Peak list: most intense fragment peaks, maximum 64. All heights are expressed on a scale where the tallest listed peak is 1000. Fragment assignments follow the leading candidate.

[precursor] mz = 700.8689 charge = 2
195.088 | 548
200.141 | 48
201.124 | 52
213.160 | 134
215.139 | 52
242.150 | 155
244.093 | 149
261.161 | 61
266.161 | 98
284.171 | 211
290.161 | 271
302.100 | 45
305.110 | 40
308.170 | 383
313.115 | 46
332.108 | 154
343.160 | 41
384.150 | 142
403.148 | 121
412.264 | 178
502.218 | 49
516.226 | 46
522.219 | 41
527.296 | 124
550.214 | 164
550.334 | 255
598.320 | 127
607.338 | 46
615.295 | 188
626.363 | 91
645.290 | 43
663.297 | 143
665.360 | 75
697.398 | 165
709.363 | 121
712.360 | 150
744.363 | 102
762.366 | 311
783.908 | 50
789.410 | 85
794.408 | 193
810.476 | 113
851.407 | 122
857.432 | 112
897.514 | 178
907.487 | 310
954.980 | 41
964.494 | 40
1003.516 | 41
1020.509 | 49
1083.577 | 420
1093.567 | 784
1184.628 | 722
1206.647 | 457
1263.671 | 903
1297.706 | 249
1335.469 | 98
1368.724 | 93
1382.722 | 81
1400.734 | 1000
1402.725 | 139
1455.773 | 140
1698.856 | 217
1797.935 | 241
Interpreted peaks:
- y4, 550.334
- y5 +D, 665.360
- y6 +E, 794.408
- y7 +L, 907.487
- y8 +W, 1093.567
- y9 +I, 1206.647
- y10 +G, 1263.671
- b2 +HG, 195.088
- b3 +I, 308.170
- b5 +WL, 607.338
- b7 +ED, 851.407
- b8 +L, 964.494
- b3-18, 290.161
- precursor, 1400.734
Putative peptide: HGIWLEDLYVR - very high, 99%
PTMs: none
Elemental formula: C66H97N17O17
Calculated monoisotopic mass: 1399.7248 Da
Matched intensity: 45%
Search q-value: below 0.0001
From protein: N-acetyltransferase domain-containing protein (BJF96_g5556, A0A2J8F955)
Measured neutral mass: 1399.723 Da
Residues the ladder does not order: Y9-R11

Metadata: Sampled organism(s): Verticillium dahliae JR2. Sample details: strain: JR2; material: mycelium; medium: potato dextrose medium; time: 72 h growth; extract: GFP-Trap affinity pull-down. Enzyme used for proteolysis: trypsin. Instrument of acquisition: Q Exactive HF. Fragment m/z values are singly charged equivalents where a charge could be assigned, and as recorded otherwise.